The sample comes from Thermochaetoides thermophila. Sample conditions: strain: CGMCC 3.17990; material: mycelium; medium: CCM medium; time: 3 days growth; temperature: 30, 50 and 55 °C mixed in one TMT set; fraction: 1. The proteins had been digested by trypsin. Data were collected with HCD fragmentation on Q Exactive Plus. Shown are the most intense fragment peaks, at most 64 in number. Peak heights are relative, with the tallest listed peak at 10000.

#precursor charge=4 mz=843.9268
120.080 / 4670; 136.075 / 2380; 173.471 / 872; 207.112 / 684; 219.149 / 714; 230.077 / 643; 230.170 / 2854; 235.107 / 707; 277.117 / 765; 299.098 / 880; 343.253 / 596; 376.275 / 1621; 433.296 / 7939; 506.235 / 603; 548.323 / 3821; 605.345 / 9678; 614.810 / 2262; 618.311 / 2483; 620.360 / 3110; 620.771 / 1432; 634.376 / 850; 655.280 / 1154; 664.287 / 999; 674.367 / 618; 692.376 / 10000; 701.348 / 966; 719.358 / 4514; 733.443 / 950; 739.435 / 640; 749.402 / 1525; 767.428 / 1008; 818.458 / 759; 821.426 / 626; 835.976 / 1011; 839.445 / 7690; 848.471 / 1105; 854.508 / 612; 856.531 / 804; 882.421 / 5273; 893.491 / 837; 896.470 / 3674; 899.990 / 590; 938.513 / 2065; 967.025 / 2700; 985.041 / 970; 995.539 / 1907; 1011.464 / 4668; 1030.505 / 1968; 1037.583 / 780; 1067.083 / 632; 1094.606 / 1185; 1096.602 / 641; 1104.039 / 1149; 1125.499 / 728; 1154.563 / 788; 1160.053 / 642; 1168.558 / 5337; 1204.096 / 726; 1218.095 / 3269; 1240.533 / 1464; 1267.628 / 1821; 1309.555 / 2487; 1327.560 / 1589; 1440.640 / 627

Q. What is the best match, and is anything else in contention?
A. [TMT6plex]-LC[Carbamidomethyl]DTYENDSIFDK[TMT6plex]FEVVFSGDGK[TMT6plex]
Estimated probability: 0.99

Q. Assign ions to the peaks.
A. Imm-F (120.080) | Imm-Y (136.075) | internal FS-28 (207.112) | internal ND (230.077) | whole tag (230.170) | internal FS (235.107) | internal FE (277.117) | b1 (343.253) | y1 (376.275) | y2 (433.296) | y3 (548.323) | y4 (605.345) | b3 (618.311) | internal FDK[TMT6plex] (620.360) | internal K[TMT6plex]FE (634.376) | y5-18 (674.367) | y5 (692.376) | b4-18 (701.348) | b4 (719.358) | internal IFDK[TMT6plex] (733.443) | internal DK[TMT6plex]FE (749.402) | internal FDK[TMT6plex]F (767.428) | y11^2+ (835.976) | y6 (839.445) | b5 (882.421) | y12^2+ (893.491) | y7 (938.513) | y13^2+ (967.025) | b6 (1011.464) | b13^2+ (1030.505) | y8 (1037.583) | y15^2+ (1067.083) | b14^2+ (1104.039) | b7 (1125.499) | b15-17^2+ (1160.053) | b15^2+ (1168.558) | b16^2+ (1218.095) | b8 (1240.533) | b17^2+ (1267.628) | b9-18 (1309.555) | b9 (1327.560) | b10 (1440.640)

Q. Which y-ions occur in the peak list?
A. y1, y2, y3, y4, y5, y6, y7, y8, y11, y12, y13 and y15.

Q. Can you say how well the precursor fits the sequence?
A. The mass error is -1.8 ppm, as the calculated m/z is 843.9283.

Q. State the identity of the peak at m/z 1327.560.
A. The peak at m/z 1327.560 comes from b9, that is, the first 9 residues (LCDTYENDS), charge 1+.